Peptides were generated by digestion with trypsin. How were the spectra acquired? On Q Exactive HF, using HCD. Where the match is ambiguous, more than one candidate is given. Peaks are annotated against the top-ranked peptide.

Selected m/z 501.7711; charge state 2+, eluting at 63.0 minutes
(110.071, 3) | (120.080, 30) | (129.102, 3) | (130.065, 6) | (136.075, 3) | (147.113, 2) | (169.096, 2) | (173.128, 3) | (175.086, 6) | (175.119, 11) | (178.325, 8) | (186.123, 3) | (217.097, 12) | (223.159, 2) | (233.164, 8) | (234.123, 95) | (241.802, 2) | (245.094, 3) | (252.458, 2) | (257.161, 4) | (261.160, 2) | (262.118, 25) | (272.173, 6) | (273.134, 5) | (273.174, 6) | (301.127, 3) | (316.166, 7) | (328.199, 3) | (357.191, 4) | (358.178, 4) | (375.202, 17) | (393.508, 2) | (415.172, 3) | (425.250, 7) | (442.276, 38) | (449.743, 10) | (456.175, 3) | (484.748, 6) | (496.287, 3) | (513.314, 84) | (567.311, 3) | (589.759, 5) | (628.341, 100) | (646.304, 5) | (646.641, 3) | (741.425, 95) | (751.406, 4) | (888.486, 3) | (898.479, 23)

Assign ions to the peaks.
y1: 175.119
y4: 442.276
y5: 513.314
y5 2+: 257.161
y6: 628.341
y7: 741.425
y8: 888.486
b2: 262.118
b3: 375.202
y3-NH3: 328.199
y4-NH3: 425.250
y5-NH3: 496.287
b2-NH3: 245.094
b3-H2O: 357.191
b3-NH3: 358.178
a2: 234.123
int. AP: 169.096
int. FL-CO: 233.164
int. FL: 261.160
Imm-F: 120.080

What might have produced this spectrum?
NFLDAPAVR
Confidence in the match: 0.99

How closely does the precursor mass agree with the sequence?
Compared with the calculated m/z (501.7720), the error amounts to -1.8 ppm.

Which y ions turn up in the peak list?
y1, y4, y5, y6, y7 and y8.